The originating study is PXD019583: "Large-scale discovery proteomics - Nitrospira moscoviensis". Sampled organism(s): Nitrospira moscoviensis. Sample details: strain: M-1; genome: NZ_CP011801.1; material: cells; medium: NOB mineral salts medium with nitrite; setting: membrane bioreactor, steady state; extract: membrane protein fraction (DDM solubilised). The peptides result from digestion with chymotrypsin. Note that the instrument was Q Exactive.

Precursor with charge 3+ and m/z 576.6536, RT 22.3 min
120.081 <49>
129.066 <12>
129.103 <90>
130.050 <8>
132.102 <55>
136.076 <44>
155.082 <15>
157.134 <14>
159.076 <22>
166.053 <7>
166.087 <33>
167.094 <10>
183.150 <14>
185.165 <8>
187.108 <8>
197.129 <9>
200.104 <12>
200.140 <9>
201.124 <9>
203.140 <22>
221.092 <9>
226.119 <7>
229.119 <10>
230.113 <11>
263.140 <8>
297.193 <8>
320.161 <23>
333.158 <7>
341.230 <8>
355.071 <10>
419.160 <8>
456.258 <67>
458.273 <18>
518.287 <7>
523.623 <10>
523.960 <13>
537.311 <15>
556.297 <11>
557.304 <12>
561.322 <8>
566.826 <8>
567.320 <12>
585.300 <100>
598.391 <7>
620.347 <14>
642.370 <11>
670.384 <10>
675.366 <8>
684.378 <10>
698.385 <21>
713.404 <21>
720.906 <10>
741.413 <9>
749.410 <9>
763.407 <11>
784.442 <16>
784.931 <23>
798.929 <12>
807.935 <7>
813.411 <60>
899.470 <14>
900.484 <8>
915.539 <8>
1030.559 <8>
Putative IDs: {"RLADELDAARKQTGAL": "99%"}
Modified residues: none
Formula: C72H126N24O25
Share of listed intensity explained: 40%
Organism: Nitrospira moscoviensis
Observed mass: 1726.939 Da
Order taken from the database: R1-A3, A8-R10, T13-G14
Peak annotations:
120.081 <49> none
129.066 <12> none
129.103 <90> none
130.050 <8> none
132.102 <55> y1
136.076 <44> none
155.082 <15> none
157.134 <14> none
159.076 <22> none
166.053 <7> none
166.087 <33> none
167.094 <10> none
183.150 <14> none
185.165 <8> none
187.108 <8> none
197.129 <9> none
200.104 <12> none
200.140 <9> none
201.124 <9> none
203.140 <22> y2
221.092 <9> none
226.119 <7> none
229.119 <10> none
230.113 <11> int. TGA
263.140 <8> none
297.193 <8> none
320.161 <23> none
333.158 <7> none
341.230 <8> b3
355.071 <10> none
419.160 <8> none
456.258 <67> b4
458.273 <18> y9^2
518.287 <7> none
523.623 <10> none
523.960 <13> none
537.311 <15> none
556.297 <11> b10^2
557.304 <12> a5
561.322 <8> none
566.826 <8> none
567.320 <12> none
585.300 <100> b5
598.391 <7> none
620.347 <14> b11^2
642.370 <11> none
670.384 <10> none
675.366 <8> b12-H2O^2
684.378 <10> b12^2
698.385 <21> b6
713.404 <21> none
720.906 <10> none
741.413 <9> none
749.410 <9> none
763.407 <11> b14^2
784.442 <16> none
784.931 <23> none
798.929 <12> b15^2
807.935 <7> none
813.411 <60> b7
899.470 <14> none
900.484 <8> none
915.539 <8> y9
1030.559 <8> y10